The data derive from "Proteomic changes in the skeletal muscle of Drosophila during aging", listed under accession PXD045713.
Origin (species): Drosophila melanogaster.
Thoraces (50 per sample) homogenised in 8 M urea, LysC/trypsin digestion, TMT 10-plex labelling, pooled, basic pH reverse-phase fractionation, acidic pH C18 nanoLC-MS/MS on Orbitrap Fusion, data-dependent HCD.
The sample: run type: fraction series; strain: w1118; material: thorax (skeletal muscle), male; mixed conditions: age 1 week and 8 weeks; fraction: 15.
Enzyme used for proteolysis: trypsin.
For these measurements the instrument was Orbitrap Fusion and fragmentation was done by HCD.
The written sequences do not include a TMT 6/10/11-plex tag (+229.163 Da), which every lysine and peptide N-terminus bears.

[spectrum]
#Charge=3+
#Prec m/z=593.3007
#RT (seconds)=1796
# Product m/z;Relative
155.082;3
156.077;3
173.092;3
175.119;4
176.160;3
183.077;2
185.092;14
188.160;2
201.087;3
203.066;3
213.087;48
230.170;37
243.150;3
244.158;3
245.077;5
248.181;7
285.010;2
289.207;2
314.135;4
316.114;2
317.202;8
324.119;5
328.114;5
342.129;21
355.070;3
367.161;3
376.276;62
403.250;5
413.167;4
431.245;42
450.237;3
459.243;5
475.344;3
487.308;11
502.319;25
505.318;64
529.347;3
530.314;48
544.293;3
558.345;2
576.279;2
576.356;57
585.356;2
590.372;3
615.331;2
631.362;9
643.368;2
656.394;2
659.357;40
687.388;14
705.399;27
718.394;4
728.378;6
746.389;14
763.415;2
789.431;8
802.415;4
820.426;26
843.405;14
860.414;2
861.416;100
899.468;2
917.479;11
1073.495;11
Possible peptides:
#1 SNVESDPDEAEK | confident, 99%
Mods: only the fixed ones | Molecular formula: C68[13C]8H122N16[15N]2O30 | Precursor error: +1.1 ppm | Matched intensity: 91% | Bonds covered: 11 of 11 | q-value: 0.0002 | Protein: RE60105p (Dmel\CG32109, Q9VU04) | Location: 139-150 | Precursor neutral mass: 1776.880 Da | Residues whose order the peaks leave open: none
Assignments:
mz,ion
173.092,internal EA-CO
183.077,internal EA-H2O
185.092,internal DP-CO
201.087,internal EA
203.066,internal SD
213.087,internal DP
230.170,tag ion
244.158,y2-H2O^2
245.077,internal DE
289.207,a1
316.114,internal DEA
317.202,b1
324.119,internal PDE-H2O
328.114,internal DPD
342.129,internal PDE
376.276,y1
403.250,a2
413.167,internal PDEA
431.245,b2
450.237,y6-H2O^2
459.243,y6^2
487.308,y2-H2O
502.319,a3
505.318,y2
530.314,b3
558.345,y3-H2O
576.356,y3
631.362,a4
659.357,b4
687.388,y4-H2O
705.399,y4
718.394,a5
728.378,b5-H2O
746.389,b5
802.415,y5-H2O
820.426,y5
843.405,b6-H2O
861.416,b6
899.468,y6-H2O
917.479,y6
1073.495,b8